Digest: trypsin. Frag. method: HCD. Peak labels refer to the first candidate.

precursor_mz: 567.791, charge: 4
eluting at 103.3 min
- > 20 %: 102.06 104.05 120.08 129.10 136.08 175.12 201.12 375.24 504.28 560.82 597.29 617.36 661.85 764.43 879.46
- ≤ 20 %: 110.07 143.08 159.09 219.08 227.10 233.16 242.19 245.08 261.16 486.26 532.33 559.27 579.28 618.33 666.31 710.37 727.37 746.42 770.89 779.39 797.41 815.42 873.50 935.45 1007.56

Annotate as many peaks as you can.
175.12 = y1 +R, 375.24 = y3 +SI, 504.28 = y4 +E, 617.36 = y5 +L, 764.43 = y6 +F, 879.46 = y7 +D, 1007.56 = y8 +K, 560.82 = y9++ +L, 618.33 = y10++ +D, 661.85 = y11++ +S, 727.37 = y12++ +M, 770.89 = y13++ +S, 245.08 = b2 +ED, 815.42 = b7, 486.26 = y4-H2O, 746.42 = y6-H2O, 597.29 = b5-H2O, 710.37 = b6-H2O, 797.41 = b7-H2O, 102.06 = a1, 201.12 = internal-IS, 219.08 = internal-SM, 233.16 = internal-FL-CO, 242.19 = internal-IK, 261.16 = internal-FL, 104.05 = Imm-M, 120.08 = Imm-F

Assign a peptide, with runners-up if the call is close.
EDIKEISMSDLKDFLESIR
Estimated probability: 99%